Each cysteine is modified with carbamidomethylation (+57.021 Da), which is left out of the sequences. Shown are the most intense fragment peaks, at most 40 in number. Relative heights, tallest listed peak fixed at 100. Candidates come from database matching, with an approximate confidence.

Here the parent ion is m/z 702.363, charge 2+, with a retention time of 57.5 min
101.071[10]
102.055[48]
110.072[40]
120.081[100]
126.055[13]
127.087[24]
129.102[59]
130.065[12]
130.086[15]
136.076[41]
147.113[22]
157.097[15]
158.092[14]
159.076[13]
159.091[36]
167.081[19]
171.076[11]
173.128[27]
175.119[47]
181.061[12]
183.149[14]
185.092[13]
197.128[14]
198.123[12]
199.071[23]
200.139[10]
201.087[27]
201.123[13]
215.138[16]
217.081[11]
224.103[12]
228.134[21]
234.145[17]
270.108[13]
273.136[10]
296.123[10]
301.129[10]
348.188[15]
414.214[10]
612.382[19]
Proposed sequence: ESAELLNWLNSK
Posterior probability: 0.90
Modifications: none
Cleavages seen: 4 of 11
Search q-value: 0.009
Fragment ions:
a1 102.055
y1-H2O 129.102
y1-NH3 130.086
y1 147.113
immonium W 159.091
b2-H2O 199.071
b2 217.081
y2 234.145
b3-H2O 270.108
y3 348.188
LNW internal 414.214

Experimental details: The proteins had been digested by trypsin. Precursors were fragmented using HCD.